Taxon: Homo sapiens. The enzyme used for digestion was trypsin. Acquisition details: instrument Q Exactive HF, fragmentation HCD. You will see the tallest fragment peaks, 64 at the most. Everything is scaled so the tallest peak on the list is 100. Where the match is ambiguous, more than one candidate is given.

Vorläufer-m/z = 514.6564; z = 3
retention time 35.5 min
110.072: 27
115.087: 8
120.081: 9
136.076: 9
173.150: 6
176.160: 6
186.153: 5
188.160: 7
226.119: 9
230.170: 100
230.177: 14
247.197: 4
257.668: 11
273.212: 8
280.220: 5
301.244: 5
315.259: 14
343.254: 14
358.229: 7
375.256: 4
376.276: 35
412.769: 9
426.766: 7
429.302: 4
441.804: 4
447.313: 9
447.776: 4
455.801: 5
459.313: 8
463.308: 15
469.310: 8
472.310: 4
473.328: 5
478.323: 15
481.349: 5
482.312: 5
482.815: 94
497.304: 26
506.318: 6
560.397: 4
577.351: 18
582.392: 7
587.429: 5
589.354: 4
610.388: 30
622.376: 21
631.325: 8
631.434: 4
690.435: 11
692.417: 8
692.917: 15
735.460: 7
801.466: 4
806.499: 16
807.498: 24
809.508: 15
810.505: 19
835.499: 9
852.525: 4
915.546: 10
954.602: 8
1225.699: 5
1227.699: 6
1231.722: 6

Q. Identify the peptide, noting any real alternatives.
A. (tmt)-QRLPQLNSK(tmt) (99%)

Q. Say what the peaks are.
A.
m/z 230.170: whole tag
m/z 257.668: b2++
m/z 358.229: b1
m/z 376.276: y1
m/z 426.766: b5++
m/z 463.308: y2
m/z 497.304: b2-NH3
m/z 577.351: y3
m/z 610.388: b3-NH3
m/z 690.435: y4
m/z 801.466: y5-NH3
m/z 835.499: b5-NH3
m/z 852.525: b5
m/z 915.546: y6

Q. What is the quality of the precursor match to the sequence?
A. Using the theoretical m/z of 514.6558, one obtains an error of +1.2 ppm.

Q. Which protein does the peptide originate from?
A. Phytanoyl-CoA hydroxylase-interacting protein-like (PHYHIPL, Q96FC7), residues 298 to 306.